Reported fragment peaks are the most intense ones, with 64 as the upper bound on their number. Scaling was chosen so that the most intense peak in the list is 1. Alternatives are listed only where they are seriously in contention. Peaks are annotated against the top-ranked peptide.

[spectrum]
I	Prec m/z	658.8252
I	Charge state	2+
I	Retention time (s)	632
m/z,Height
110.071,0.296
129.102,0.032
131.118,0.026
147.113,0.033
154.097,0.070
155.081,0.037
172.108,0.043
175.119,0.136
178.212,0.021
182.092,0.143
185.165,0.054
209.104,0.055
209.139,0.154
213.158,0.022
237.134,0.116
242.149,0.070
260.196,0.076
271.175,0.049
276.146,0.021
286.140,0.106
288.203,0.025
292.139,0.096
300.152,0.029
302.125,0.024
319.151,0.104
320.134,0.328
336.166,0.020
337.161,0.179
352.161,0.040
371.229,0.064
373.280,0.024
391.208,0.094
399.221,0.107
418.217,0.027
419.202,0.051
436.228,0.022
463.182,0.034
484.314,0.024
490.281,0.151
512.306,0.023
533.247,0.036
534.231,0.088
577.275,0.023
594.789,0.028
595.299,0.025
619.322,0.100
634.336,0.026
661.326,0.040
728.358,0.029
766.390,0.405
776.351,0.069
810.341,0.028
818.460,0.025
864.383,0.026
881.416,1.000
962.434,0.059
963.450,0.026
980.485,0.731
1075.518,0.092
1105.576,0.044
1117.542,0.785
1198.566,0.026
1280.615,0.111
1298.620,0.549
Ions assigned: {"110.071": "H immonium", "172.108": "a2", "175.119": "y1", "182.092": "b2-H2O", "209.104": "int AH", "209.139": "int HV-CO", "237.134": "int HV", "271.175": "y2-NH3", "288.203": "y2", "319.151": "b3-H2O", "320.134": "b3-NH3", "337.161": "b3", "352.161": "int HVD", "418.217": "b4-H2O", "419.202": "b4-NH3", "436.228": "b4", "463.182": "int DFEA", "490.281": "y4", "533.247": "b5-H2O", "534.231": "b5-NH3", "594.789": "y10^2", "619.322": "y5", "766.390": "y6", "810.341": "b7-NH3", "864.383": "y7-NH3", "881.416": "y7", "963.450": "y8-NH3", "980.485": "y8", "1117.542": "y9"}
Best match: QAHVDFEAMLR (very strong)
Error: +1.2 ppm
Bond coverage: 9 of 10
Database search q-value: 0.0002
Observed mass: 1315.636 Da
Residues the ladder does not order: A8-M9

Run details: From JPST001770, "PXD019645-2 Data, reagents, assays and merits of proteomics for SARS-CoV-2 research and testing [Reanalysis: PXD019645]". Digest: trypsin. Spectra from Orbitrap Fusion Lumos.